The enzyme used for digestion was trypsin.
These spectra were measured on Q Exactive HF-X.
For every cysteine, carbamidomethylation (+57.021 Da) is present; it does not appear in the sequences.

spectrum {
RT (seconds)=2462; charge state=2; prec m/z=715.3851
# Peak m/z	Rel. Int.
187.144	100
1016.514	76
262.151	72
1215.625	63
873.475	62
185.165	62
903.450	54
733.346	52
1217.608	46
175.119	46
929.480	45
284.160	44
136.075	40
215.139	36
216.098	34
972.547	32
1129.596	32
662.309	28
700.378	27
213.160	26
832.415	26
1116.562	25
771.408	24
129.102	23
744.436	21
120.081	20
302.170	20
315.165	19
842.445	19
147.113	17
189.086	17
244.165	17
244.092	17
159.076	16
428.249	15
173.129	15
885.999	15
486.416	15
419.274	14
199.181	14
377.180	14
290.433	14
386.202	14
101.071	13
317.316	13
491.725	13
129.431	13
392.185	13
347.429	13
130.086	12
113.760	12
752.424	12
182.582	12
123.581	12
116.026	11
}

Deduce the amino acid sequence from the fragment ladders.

The precursor ion at m/z 715.3851 carries charge 2+, so its neutral mass is 1428.756 Da.

y series, C-terminal end first, starting from the mass of water plus a proton (19.018):
y1 175.119: +156.101 = R
y2 262.151: +87.032 = S
y3 377.180: +115.029 = D
y? 662.309: +285.129 = a gap that may be E + R, or V + W (this step gives no order)
y? 733.346: +71.037 = A
y? 832.415: +99.069 = V
y? 903.450: +71.035 = A
y? 1116.562: +213.112 = a gap that may be G + R, or N + V (this step gives no order)
y? 1217.608: +101.046 = T
From the last y ion to the whole peptide (MH+): 212.15 = a gap that may be L/I + V (this step gives no order)

The b-ion series, read from the N-terminus, with a start of 1.007 (one proton):
b2 213.160: +212.153 = a gap that may be L/I + V (this step gives no order)
b? 428.249: +215.089 = a gap that may be N + T, or Q + S (this step gives no order)

Between the cleavages of b 428.249 and y 1116.562, by the precursor mass: 114.04 = possibly N, or G + G
Between the cleavages of b 428.249 and y 903.450, by the precursor mass: 99.07 = V

These steps get as far as [212.153]T[114.04]VAVA[285.129]DSR, leaving the gaps open.

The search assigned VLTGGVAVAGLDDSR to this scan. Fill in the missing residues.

- VL: calculated 212.152, observed 212.153
- GG: calculated 114.043, observed 114.04
- GLD: calculated 285.132, observed 285.129
The peptide's calculated mass is 1428.757 Da.

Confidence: firm, 99%
What each peak is: y2 = 262.15; a2 = 185.17; y9 = 903.45; y7 = 733.35; y13 = 1217.61; y1 = 175.12; internal TGG = 216.10; y6 = 662.31; b2 = 213.16; y8 = 832.42; y12 = 1116.56; internal TGGV = 315.17; b5 = 428.25; y3 = 377.18